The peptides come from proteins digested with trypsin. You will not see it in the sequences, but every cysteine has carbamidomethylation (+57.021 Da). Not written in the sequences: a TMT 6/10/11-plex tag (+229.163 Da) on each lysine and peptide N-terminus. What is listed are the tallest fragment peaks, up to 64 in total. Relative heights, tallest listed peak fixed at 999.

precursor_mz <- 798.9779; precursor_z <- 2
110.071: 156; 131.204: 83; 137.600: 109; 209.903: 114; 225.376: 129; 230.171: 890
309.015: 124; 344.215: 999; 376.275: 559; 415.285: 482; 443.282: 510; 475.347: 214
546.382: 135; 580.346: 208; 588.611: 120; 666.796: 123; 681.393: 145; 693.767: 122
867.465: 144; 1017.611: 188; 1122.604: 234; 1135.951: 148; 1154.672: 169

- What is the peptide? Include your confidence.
  1) NVHTGELAAVK | very high

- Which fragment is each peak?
  344.22,b1
230.17,tag ion
376.28,y1
443.28,b2
415.29,a2
1122.60,b9
475.35,y2
580.35,b3
1017.61,y8
1154.67,y9
110.07,immonium H
681.39,b4
867.47,b6
546.38,y3

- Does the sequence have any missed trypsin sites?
  Zero.

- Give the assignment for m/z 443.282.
  For m/z 443.282, the assignment is b2: the first 2 residues (NV), charge 1+.

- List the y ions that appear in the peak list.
  y1, y2, y3, y8 and y9.

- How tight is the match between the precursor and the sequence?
  +0.7 ppm, based on a calculated m/z of 798.9773.